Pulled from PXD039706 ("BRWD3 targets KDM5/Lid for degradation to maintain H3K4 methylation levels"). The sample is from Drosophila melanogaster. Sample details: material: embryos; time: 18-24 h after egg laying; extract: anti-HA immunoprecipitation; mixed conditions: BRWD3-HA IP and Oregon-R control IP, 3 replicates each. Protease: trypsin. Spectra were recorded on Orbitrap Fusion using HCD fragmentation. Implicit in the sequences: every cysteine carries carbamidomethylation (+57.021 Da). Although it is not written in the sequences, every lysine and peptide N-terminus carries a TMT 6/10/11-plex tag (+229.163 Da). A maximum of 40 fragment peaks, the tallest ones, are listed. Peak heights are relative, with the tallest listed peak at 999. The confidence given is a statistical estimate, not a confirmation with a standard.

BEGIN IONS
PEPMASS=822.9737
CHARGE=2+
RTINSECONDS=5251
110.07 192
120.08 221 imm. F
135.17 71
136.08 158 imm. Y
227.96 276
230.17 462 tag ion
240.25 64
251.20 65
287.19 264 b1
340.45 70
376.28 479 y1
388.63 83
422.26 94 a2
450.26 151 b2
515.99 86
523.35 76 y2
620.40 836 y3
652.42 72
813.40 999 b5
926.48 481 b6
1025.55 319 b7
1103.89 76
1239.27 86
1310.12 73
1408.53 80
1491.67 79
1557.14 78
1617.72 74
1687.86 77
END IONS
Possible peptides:
- GYFTDLVPFK (secure)
Formula: C75[13C]8H123N13[15N]2O19; Precursor mass error: -0.0 ppm; Bonds covered: 7 of 9; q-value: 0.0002; Neutral mass: 1643.933 Da